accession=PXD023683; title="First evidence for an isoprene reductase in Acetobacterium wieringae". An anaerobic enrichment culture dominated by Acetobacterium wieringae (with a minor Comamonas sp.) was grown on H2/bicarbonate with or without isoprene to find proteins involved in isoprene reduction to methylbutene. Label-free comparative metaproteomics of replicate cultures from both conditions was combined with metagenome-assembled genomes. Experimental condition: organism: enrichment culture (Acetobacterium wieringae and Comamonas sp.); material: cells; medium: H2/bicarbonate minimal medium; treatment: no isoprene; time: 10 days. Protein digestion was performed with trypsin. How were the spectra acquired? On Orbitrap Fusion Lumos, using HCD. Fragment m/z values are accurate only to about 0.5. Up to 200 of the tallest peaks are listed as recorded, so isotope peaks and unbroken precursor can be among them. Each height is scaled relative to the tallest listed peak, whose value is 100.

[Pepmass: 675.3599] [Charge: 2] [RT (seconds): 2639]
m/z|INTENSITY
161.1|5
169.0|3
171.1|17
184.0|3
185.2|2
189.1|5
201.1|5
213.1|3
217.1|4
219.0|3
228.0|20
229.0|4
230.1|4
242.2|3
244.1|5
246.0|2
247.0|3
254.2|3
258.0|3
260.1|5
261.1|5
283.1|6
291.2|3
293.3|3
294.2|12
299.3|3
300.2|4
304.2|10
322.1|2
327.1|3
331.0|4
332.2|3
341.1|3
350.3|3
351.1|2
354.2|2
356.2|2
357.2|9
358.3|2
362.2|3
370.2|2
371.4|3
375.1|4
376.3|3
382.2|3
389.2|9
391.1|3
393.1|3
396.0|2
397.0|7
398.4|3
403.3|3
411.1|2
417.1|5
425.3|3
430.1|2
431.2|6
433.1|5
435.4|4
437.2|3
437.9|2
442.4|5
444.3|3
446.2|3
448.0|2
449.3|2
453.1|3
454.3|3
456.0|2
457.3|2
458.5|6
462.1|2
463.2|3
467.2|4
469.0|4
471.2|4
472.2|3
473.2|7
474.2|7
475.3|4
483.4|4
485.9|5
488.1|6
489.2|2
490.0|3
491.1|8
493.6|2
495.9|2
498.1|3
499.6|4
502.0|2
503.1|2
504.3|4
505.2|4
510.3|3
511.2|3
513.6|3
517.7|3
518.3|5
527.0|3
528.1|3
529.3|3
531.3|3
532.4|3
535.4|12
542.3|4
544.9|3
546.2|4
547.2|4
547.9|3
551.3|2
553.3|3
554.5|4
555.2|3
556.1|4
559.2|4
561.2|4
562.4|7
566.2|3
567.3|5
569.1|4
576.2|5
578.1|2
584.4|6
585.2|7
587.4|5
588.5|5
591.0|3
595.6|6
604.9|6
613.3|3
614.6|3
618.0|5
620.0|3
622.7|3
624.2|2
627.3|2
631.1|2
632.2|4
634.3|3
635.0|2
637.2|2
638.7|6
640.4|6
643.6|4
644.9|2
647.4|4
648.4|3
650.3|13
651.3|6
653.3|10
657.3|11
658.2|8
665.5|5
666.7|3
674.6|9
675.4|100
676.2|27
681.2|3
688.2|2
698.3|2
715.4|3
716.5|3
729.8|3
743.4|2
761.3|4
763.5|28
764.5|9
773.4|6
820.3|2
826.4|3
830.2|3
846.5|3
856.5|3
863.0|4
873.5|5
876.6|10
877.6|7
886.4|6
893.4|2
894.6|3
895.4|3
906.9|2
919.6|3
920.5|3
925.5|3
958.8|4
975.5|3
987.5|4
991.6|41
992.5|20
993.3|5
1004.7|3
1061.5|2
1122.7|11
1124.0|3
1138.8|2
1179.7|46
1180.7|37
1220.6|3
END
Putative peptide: AVGMDIIDQIFK
Assignment confidence: 99%
Close rivals: none
Formula: C61H100N14O18S
Precursor mass error: -0.6 ppm
Bonds covered: 8 of 11
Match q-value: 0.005
Fragment annotation: y10 at 1179.7, y8 at 991.6, y10 isotope at 1180.7, y6 at 763.5, y8 isotope at 992.5, b3 at 228.0, b2 at 171.1, y5 at 650.3, y2 at 294.2, y4 at 535.4, y9 at 1122.7, y7 at 876.6, y6 isotope at 764.5, b5 at 474.2, y7 isotope at 877.6, y5 isotope at 651.3, b6 at 587.4, b9-H2O at 925.5